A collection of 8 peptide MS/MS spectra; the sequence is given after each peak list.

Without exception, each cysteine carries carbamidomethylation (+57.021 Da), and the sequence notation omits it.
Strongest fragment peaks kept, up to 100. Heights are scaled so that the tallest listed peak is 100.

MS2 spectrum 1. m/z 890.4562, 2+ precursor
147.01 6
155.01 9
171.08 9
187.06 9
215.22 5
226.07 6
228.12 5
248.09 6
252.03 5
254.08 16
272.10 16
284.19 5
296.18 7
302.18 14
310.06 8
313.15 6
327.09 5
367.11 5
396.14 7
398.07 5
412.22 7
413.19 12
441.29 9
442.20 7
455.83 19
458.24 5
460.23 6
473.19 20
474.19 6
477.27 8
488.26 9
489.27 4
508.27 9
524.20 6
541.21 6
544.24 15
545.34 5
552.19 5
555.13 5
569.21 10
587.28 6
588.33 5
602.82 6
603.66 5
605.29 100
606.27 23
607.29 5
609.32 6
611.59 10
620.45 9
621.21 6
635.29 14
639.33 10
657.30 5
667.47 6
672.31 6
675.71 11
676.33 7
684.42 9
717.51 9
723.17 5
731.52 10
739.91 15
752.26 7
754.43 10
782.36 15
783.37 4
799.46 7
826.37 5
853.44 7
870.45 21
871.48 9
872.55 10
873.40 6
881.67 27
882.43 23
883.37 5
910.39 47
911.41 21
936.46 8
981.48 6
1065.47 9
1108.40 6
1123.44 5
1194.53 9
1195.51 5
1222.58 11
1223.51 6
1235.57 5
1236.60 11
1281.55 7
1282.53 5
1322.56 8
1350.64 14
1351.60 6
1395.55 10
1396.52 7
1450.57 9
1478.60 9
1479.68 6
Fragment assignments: y1+ = 155.01, y2+ = 302.18, y5+ = 672.31, y7+ = 870.45, b2+ = 254.08, b4+ = 488.26, b5+ = 635.29, b6+ = 782.36, b7+ = 910.39, b7++ = 455.83, b9+ = 1108.40, b10+ = 1222.58, b11+ = 1350.64, b12+ = 1478.60, b12++ = 739.91, y2-H2O+ = 284.19, y3-H2O+ = 412.22, y3-NH3+ = 413.19, y4-NH3+ = 541.21, y7-NH3+ = 853.44, y8-NH3+ = 981.48, a2+ = 226.07, a4+ = 460.23, a6+ = 754.43, precursor-H2O++ = 881.67, b6+ isotope = 783.37, y7+ isotope = 871.48, b7+ isotope = 911.41, b10+ isotope = 1223.51, b11+ isotope = 1351.60, b12+ isotope = 1479.68
Peptide candidates: {"R(+10)SPHFFQPTNQQFK(+8)": "99%"}

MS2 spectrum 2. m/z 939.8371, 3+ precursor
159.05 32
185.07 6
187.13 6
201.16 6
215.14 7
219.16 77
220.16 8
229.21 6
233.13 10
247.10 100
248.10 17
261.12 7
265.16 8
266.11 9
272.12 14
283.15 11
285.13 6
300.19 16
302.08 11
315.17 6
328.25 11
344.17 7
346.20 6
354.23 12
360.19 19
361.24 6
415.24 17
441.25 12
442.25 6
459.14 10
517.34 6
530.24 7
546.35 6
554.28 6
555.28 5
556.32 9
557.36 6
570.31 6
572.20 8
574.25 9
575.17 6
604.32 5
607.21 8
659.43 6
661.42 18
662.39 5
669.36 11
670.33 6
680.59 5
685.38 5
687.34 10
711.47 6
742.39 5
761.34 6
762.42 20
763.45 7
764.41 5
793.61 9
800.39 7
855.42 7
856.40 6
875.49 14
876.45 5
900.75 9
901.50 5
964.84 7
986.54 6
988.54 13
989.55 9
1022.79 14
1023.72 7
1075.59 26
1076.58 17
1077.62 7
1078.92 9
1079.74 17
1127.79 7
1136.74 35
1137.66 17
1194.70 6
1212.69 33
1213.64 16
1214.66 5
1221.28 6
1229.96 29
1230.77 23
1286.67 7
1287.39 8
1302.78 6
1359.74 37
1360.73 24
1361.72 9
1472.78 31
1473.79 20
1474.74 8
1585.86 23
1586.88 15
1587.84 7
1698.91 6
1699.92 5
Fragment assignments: y2+ = 283.15, y3+ = 354.23, y4+ = 517.34, y5+ = 604.32, y7+ = 762.42, y8+ = 875.49, y9+ = 988.54, y10+ = 1075.59, y11+ = 1212.69, y12++ = 680.59, y13+ = 1472.78, y14+ = 1585.86, y14++ = 793.61, y15+ = 1698.91, y16++ = 900.75, y18++ = 1022.79, y20++ = 1136.74, y21++ = 1229.96, y22++ = 1286.67, b2+ = 247.10, b3+ = 360.19, b4+ = 546.35, y2-H2O+ = 265.16, y2-NH3+ = 266.11, y11-H2O+ = 1194.70, b2-H2O+ = 229.21, a2+ = 219.16, y6+ or b5+ = 661.42, y19++ or b18++ = 1078.92, y12+ or y23++ = 1359.74, imm W = 159.05, b3+ isotope = 361.24, y7+ isotope = 763.45, y8+ isotope = 876.45, y9+ isotope = 989.55, y10+ isotope = 1076.58, y11+ isotope = 1213.64, y13+ isotope = 1473.79, y14+ isotope = 1586.88, y15+ isotope = 1699.92
Peptide candidates: {"VFLWDLDETIIIFHSLLTGSYAQK(+8)": "99%"}

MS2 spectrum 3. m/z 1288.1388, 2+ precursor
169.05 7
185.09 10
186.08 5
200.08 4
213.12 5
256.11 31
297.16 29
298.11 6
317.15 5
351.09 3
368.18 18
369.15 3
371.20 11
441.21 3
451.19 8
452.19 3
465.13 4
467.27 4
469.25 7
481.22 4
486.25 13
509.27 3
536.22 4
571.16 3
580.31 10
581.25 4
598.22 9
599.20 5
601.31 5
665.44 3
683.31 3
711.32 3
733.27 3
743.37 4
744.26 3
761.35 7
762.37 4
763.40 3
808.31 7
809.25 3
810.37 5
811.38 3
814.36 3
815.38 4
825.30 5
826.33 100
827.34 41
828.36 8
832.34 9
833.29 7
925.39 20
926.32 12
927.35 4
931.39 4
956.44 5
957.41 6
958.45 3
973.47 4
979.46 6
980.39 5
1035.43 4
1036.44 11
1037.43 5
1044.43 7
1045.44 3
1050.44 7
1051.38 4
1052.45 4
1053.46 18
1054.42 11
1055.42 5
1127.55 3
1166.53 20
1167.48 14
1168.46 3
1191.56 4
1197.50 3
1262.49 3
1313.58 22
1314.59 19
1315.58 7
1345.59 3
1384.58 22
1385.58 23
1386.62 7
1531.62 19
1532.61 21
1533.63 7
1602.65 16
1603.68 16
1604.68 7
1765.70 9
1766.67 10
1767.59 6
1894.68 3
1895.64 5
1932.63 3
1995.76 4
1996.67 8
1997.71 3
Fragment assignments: y2+ = 256.11, y3+ = 371.20, y4+ = 486.25, y5+ = 601.31, y7+ = 826.33, y8+ = 925.39, y9+ = 1053.46, y10+ = 1166.53, y11+ = 1313.58, y12+ = 1384.58, y13+ = 1531.62, y14+ = 1602.65, y15+ = 1765.70, b2+ = 213.12, b5+ = 509.27, b6+ = 580.31, b8+ = 810.37, b9+ = 973.47, b10+ = 1044.43, b11+ = 1191.56, b12+ = 1262.49, y4-NH3+ = 469.25, y6-H2O+ = 711.32, y7-H2O+ = 808.31, y9-H2O+ = 1035.43, y9-NH3+ = 1036.44, b9-NH3+ = 956.44, a5+ = 481.22, y1+ or a2+ = 185.09, b6+ isotope = 581.25, b8+ isotope = 811.38, y7+ isotope = 827.34, y8+ isotope = 926.32, y9-NH3+ isotope = 1037.43, b10+ isotope = 1045.44, y9+ isotope = 1054.42, y10+ isotope = 1167.48, y11+ isotope = 1314.59, y12+ isotope = 1385.58, y13+ isotope = 1532.61, y14+ isotope = 1603.68, y15+ isotope = 1766.67
Peptide candidates: {"VLPAQATEYAFAFIQVPQDDDAR(+10)": "99%"}

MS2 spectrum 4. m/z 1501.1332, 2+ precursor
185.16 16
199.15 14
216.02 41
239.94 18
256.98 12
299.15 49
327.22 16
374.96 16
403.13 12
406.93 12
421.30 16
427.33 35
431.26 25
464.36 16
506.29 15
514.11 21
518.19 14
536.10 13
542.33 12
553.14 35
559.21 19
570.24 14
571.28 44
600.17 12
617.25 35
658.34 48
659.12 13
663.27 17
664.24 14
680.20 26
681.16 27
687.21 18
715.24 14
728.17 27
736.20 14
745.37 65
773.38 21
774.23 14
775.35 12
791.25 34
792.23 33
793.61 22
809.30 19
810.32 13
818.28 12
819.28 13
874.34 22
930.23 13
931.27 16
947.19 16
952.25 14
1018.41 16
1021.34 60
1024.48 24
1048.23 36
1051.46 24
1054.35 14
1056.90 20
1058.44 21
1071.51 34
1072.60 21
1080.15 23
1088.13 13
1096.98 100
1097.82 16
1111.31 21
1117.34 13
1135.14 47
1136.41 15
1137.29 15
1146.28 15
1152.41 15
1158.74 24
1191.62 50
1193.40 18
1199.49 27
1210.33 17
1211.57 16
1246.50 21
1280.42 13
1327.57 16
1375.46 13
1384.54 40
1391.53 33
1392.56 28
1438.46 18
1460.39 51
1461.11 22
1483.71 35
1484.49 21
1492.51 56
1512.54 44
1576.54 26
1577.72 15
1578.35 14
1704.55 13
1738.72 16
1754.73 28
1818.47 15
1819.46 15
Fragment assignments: y1+ = 185.16, y3+ = 299.15, y4+ = 427.33, y5+ = 514.11, y6+ = 571.28, y7+ = 658.34, y8+ = 745.37, y9+ = 874.34, y10+ = 1021.34, y13+ = 1391.53, y15+ = 1576.54, y16+ = 1704.55, y19++ = 1048.23, y20++ = 1096.98, b2+ = 216.02, b5+ = 553.14, b6+ = 681.16, b7+ = 809.30, b15+ = 1738.72, y12-NH3+ = 1246.50, b5-NH3+ = 536.10, b6-H2O+ = 663.27, b7-H2O+ = 791.25, b9-H2O+ = 1051.46, b11-NH3+ = 1280.42, precursor-H2O++ = 1492.51, b7+ isotope = 810.32, y13+ isotope = 1392.56, y15+ isotope = 1577.72
Peptide candidates: {"QSSYSQQPYNNQGQQQNM(ox)ESSGSQGGR(+10)": "99%"}

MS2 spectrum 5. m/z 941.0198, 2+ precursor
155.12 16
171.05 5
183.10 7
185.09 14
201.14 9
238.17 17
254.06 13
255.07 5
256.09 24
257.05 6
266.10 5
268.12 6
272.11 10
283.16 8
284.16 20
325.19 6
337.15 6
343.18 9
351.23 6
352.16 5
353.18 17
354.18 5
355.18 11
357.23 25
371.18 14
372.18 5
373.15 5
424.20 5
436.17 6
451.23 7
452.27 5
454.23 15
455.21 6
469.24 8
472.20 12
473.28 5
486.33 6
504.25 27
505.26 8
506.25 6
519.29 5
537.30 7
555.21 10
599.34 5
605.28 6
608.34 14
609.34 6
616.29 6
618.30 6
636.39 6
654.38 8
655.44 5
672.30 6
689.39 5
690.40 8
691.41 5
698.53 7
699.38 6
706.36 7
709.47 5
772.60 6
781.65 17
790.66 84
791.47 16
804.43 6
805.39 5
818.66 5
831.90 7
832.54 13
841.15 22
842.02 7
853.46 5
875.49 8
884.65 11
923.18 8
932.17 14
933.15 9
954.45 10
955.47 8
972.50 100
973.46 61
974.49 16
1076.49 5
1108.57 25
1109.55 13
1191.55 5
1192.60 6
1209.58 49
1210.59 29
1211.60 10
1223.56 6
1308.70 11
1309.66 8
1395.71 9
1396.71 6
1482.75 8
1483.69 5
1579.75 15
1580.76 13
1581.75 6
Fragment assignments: y1+ = 155.12, y2+ = 256.09, y3+ = 357.23, y4+ = 504.25, y6+ = 690.40, y7+ = 804.43, y8+ = 875.49, y9+ = 972.50, y10+ = 1108.57, y11+ = 1209.58, y11++ = 605.28, y12+ = 1308.70, y13+ = 1395.71, y13++ = 698.53, y14+ = 1482.75, y15+ = 1579.75, y15++ = 790.66, y16++ = 841.15, y17++ = 884.65, b2+ = 201.14, b12+ = 1191.55, y2-H2O+ = 238.17, y9-H2O+ = 954.45, y11-NH3+ = 1192.60, b2-H2O+ = 183.10, b3-H2O+ = 284.16, b6-H2O+ = 555.21, b7-H2O+ = 654.38, a4+ = 371.18, precursor-H2O++ = 932.17, y4+ isotope = 505.26, y9+ isotope = 973.46, y10+ isotope = 1109.55, y11+ isotope = 1210.59, y12+ isotope = 1309.66, y13+ isotope = 1396.71, y14+ isotope = 1483.69, y15+ isotope = 1580.76
Peptide candidates: {"LSTPSSVTK(+8)PANSVFTTK(+8)": "99%"}

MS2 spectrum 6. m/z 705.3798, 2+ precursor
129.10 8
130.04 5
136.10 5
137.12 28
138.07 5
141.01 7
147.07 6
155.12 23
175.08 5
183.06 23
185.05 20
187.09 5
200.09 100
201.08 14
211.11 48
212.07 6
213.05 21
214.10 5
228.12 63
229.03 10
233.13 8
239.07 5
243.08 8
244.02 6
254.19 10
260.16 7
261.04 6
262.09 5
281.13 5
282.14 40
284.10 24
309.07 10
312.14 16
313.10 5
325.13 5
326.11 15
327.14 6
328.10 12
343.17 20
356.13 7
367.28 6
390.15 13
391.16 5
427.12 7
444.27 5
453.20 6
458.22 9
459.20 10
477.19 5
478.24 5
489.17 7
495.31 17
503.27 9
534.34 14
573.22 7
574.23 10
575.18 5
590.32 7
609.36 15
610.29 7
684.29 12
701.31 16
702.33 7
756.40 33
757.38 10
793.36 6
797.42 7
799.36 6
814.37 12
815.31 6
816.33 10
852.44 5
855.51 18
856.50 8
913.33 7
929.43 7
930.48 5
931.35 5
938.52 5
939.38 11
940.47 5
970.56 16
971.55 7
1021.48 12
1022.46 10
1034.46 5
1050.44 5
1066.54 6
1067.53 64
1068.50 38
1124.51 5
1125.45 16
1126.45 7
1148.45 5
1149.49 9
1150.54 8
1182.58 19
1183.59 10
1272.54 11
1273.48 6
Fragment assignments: y1+ = 155.12, y2+ = 254.19, y3+ = 367.28, y4+ = 495.31, y5+ = 609.36, y6+ = 756.40, y7+ = 855.51, y8+ = 970.56, y9+ = 1067.53, y9++ = 534.34, y10+ = 1182.58, b2+ = 228.12, b3+ = 343.17, y1-H2O+ = 137.12, y4-NH3+ = 478.24, b2-NH3+ = 211.11, b3-H2O+ = 325.13, b3-NH3+ = 326.11, a2+ = 200.09, y5+ isotope = 610.29, y6+ isotope = 757.38, y7+ isotope = 856.50, y8+ isotope = 971.55, y9+ isotope = 1068.50, y10+ isotope = 1183.59
Peptide candidates: {"NLDPDVFNQIVK(+8)": "99%"}

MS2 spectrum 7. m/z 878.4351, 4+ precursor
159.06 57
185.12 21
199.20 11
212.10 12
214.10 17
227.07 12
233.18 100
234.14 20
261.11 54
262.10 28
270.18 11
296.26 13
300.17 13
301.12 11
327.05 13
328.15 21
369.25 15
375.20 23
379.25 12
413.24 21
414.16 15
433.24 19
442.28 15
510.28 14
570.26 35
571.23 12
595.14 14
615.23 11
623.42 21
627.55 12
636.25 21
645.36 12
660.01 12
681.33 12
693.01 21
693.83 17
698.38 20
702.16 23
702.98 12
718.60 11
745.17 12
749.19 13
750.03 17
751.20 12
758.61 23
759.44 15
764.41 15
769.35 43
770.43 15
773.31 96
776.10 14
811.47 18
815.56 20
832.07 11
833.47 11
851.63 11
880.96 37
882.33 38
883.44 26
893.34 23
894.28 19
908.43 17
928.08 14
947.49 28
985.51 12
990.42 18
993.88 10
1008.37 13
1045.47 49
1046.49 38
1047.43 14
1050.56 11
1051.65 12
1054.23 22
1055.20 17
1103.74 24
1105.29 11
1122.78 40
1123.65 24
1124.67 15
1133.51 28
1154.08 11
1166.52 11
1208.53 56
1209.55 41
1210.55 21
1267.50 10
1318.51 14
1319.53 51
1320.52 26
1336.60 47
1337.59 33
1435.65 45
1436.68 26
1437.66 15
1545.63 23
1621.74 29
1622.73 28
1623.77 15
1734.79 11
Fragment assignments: y2+ = 270.18, y3+ = 433.24, y4+ = 570.26, y5+ = 698.38, y6+ = 769.35, y7+ = 882.33, y8+ = 1045.47, y9+ = 1208.53, y10+ = 1336.60, y11+ = 1435.65, y12+ = 1621.74, y12++ = 811.47, y13+ = 1734.79, y18++ = 1122.78, y28+++ = 1133.51, b2+ = 261.11, b3+ = 375.20, b11+ = 1267.50, a2+ = 233.18, b14-H2O++ or b14-NH3++ = 773.31, y21++ or y10-NH3+ = 1319.53, imm W = 159.06, y4+ isotope = 571.23, y6+ isotope = 770.43, y7+ isotope = 883.44, y8+ isotope = 1046.49, y9+ isotope = 1209.55, y10+ isotope = 1337.59, y11+ isotope = 1436.68, y12+ isotope = 1622.73
Peptide candidates: {"LFNPNDDGK(+8)EEPPTTLLWVQYYLAQHYDK(+8)": "99%"}

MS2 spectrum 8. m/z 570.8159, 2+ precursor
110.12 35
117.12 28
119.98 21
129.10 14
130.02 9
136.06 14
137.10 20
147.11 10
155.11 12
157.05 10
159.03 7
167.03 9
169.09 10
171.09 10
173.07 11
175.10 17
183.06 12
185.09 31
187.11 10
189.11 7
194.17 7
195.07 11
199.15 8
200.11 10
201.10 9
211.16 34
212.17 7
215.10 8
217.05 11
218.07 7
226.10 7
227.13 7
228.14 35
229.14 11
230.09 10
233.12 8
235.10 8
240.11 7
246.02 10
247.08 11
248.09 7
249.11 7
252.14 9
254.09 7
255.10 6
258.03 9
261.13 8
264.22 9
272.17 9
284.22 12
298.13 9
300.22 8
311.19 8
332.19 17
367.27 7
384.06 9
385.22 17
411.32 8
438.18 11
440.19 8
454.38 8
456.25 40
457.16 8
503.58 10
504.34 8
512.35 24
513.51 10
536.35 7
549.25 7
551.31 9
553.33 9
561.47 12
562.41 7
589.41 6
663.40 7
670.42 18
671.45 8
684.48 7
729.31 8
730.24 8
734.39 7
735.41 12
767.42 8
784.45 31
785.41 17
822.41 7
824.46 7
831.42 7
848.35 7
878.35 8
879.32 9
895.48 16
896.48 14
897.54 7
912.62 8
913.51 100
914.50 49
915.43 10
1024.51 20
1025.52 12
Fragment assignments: y1+ = 185.09, y2+ = 298.13, y3+ = 385.22, y4+ = 456.25, y6+ = 670.42, y7+ = 784.45, y8+ = 913.51, b2+ = 228.14, y3-H2O+ = 367.27, y5-H2O+ = 551.31, y7-NH3+ = 767.42, y8-H2O+ = 895.48, y9-NH3+ = 1024.51, b2-NH3+ = 211.16, a2+ = 200.11, y4+ isotope = 457.16, y6+ isotope = 671.45, y7+ isotope = 785.41, y8+ isotope = 914.50, y9-NH3+ isotope = 1025.52
Peptide candidates: {"VQENTIASLR(+10)": "99%"}

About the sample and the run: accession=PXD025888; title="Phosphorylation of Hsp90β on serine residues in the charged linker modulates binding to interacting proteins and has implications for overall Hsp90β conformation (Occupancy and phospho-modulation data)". In terms of species, the sample is from Homo sapiens. Run on Orbitrap Fusion. The fragment scans are low resolution (about ±0.5 m/z).